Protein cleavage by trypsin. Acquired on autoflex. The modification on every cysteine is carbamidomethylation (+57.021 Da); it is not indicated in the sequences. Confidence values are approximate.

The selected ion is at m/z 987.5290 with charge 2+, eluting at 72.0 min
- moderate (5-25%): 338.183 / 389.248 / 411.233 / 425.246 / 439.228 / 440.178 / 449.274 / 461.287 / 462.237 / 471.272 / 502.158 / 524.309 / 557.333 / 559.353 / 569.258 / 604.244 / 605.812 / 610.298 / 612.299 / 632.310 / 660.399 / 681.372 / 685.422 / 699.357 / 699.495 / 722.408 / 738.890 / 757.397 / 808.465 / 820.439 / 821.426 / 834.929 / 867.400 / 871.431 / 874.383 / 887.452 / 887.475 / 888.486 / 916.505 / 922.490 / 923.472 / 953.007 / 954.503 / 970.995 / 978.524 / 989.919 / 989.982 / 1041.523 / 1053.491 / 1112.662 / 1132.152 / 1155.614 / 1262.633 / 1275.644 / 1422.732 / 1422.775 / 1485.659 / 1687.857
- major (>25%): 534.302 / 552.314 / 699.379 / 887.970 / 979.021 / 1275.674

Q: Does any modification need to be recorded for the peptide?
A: Yes. Mods: acetylation on K9.

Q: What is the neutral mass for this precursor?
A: 1973.043 Da [(m/z − 1.00728) × 2].

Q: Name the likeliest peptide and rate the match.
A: SLHTLFGDK[Acetyl]LCTVATLR
Confidence: 0.90

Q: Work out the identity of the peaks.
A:
  338.183 b3
  389.248 y3
  411.233 a4
  439.228 b4
  534.302 b5-18
  552.314 b5
  559.353 y5
  660.399 y6
  681.372 b6-18
  699.357 b12-18^2+
  699.379 b6
  820.439 y7
  834.929 b15-18^2+
  871.431 b8
  887.475 y15^2+
  916.505 y8-17
  978.524 precursor-18^2+
  979.021 precursor-17^2+
  1041.523 b9
  1275.674 y11
  1422.732 y12

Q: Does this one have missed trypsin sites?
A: The peptide contains none.

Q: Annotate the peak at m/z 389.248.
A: The ion y3 gives the peak at m/z 389.248; it corresponds to the last 3 residues (TLR), charge 1+.

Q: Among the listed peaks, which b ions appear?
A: b3, b4, b5, b6, b8 and b9.

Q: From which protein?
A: Albumin (ALB, P02768), residues 89 to 105.